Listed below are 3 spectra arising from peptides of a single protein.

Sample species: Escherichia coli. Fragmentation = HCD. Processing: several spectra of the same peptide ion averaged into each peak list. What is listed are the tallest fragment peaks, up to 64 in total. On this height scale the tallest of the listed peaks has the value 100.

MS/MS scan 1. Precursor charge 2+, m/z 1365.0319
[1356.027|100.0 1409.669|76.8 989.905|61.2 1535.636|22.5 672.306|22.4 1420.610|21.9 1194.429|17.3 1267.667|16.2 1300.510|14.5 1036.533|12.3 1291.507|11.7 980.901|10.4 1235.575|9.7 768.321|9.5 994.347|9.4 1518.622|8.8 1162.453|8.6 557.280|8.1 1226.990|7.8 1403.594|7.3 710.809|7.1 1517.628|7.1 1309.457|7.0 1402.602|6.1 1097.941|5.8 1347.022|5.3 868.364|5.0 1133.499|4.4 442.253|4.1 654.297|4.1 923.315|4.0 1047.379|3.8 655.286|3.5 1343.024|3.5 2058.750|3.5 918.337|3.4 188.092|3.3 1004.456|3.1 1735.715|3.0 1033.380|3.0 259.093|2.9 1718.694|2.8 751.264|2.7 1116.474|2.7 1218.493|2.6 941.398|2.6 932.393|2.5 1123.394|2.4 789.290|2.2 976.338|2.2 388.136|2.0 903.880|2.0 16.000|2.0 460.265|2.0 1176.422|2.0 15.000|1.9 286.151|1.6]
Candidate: ERRDDFANETADDAEAGDSEEEEE
Confidence: 99%
Other possibilities: none in contention
Matched peaks: parent-H2O++ (1356.027), b18++ (989.905), b13 (1535.636), b5 (672.306), b12 (1420.610), y11 (1194.429), y23++ (1300.510), b23++ (1291.507), b18-H2O++ (980.901), b13++ (768.321), y9 (994.347), b13-NH3 (1518.622), b4 (557.280), b22++ (1226.990), b12-NH3 (1403.594), b12++ (710.809), b13-H2O (1517.628), y12 (1309.457), b12-H2O (1402.602), b20++ (1097.941), b15++ (868.364), b9 (1133.499), b3 (442.253), b5-H2O (654.297), y8 (923.315), b5-NH3 (655.286), b8 (1004.456), b15 (1735.715), y2-H2O (259.093), b15-NH3 (1718.694), y6 (751.264), b9-NH3 (1116.474), b17++ (932.393), y10 (1123.394), y9-H2O (976.338), y3-H2O (388.136), b16++ (903.880), y11-H2O (1176.422), b2 (286.151)

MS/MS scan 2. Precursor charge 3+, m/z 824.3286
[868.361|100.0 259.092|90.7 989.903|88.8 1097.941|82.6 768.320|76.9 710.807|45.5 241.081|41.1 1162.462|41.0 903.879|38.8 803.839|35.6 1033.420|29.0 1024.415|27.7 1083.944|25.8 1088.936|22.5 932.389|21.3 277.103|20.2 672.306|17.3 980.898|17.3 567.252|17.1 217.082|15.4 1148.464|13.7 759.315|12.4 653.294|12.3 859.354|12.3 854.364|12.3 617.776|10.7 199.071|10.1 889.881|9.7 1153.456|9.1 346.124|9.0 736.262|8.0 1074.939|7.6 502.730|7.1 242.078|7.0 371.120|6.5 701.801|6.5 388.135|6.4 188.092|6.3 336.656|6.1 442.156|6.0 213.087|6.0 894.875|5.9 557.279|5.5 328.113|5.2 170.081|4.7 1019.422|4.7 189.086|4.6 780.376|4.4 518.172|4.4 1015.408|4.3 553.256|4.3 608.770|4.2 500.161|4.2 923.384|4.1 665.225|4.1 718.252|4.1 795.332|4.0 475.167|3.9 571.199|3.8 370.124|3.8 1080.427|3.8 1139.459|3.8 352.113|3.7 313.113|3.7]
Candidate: ERRDDFANETADDAEAGDSEEE
Confidence: 99%
Other possibilities: none in contention
Matched peaks: b15++ (868.361), y2-H2O (259.092), b18++ (989.903), b20++ (1097.941), b13++ (768.320), b12++ (710.807), b21++ (1162.462), b16++ (903.879), b14++ (803.839), b19++ (1033.420), b19-H2O++ (1024.415), b20-H2O++ (1088.936), b17++ (932.389), y2 (277.103), b5 (672.306), b18-H2O++ (980.898), b9++ (567.252), internal SE (217.082), b13-H2O++ (759.315), b11++ (653.294), b15-H2O++ (859.354), b10++ (617.776), internal SE-H2O (199.071), b21-H2O++ (1153.456), internal SEE (346.124), y7 (736.262), b8++ (502.730), b12-H2O++ (701.801), y3-H2O (388.135), b5++ (336.656), b16-H2O++ (894.875), b4 (557.279), internal SEE-H2O (328.113), internal SE-CO (189.086), b10-H2O++ (608.770), b17-H2O++ (923.384), y6 (665.225), y7-H2O (718.252), b14-NH3++ (795.332), y4-H2O (475.167)

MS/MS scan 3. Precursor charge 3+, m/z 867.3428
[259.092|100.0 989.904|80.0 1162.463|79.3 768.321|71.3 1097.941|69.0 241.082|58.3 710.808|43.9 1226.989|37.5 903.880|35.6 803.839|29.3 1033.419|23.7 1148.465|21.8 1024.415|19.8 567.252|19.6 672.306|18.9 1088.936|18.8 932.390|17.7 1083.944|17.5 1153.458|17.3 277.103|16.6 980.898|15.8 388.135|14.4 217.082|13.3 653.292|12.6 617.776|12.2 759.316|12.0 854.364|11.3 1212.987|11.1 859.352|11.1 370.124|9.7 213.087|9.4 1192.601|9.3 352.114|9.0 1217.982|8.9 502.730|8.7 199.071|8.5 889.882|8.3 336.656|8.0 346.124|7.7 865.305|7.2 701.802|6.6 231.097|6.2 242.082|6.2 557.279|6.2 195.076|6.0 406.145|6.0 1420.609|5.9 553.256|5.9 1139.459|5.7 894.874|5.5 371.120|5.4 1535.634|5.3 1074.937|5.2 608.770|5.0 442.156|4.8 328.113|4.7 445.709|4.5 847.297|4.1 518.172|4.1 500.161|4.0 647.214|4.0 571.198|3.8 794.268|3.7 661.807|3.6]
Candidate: ERRDDFANETADDAEAGDSEEEE
Confidence: 99%
Other possibilities: none in contention
Matched peaks: y2-H2O (259.092), b18++ (989.904), b21++ (1162.463), b13++ (768.321), b20++ (1097.941), b12++ (710.808), b22++ (1226.989), b16++ (903.880), b14++ (803.839), b19++ (1033.419), b19-H2O++ (1024.415), b9++ (567.252), b5 (672.306), b20-H2O++ (1088.936), b17++ (932.390), b21-H2O++ (1153.458), y2 (277.103), b18-H2O++ (980.898), y3-H2O (388.135), internal SE (217.082), b11++ (653.292), b10++ (617.776), b13-H2O++ (759.316), b15-H2O++ (859.352), internal ET-H2O (213.087), b22-H2O++ (1217.982), b8++ (502.730), internal SE-H2O (199.071), b5++ (336.656), internal SEE (346.124), y8 (865.305), b12-H2O++ (701.802), internal ET (231.097), b4 (557.279), y3 (406.145), b12 (1420.609), b16-H2O++ (894.874), b13 (1535.634), b10-H2O++ (608.770), internal SEE-H2O (328.113), b7++ (445.709), y8-H2O (847.297), y7 (794.268)

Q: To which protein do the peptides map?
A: Small ribosomal subunit protein bS6 (rpsF, P02358).

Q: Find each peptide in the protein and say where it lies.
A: ERRDDFANETADDAEAGDSEEE (111-132), ERRDDFANETADDAEAGDSEEEE (111-133), ERRDDFANETADDAEAGDSEEEEE (111-134).

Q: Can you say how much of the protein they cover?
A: 24 of 135 residues covered (18%).